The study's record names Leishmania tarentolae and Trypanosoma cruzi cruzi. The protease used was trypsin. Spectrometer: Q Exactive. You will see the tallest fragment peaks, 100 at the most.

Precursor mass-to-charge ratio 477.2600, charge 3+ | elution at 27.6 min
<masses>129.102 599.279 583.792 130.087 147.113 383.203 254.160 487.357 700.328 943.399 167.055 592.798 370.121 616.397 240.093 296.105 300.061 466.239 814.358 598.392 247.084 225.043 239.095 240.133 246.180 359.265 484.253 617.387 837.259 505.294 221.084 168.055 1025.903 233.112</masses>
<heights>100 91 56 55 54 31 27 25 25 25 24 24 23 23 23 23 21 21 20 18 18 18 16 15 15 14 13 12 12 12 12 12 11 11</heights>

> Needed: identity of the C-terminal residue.
K, that is, lysine.

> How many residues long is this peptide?
12 residues long.

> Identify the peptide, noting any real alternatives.
RPETDTNEKLVK (0.99)

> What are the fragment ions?
147.113 (y1); 246.180 (y2); 359.265 (y3); 487.357 (y4); 616.397 (y5); 254.160 (b2); 383.203 (b3); 484.253 (b4); 599.279 (b5); 700.328 (b6); 814.358 (b7); 943.399 (b8); 592.798 (b10++); 129.102 (y1-H2O); 130.087 (y1-NH3); 598.392 (y5-H2O); 466.239 (b4-H2O); 583.792 (b10-H2O++)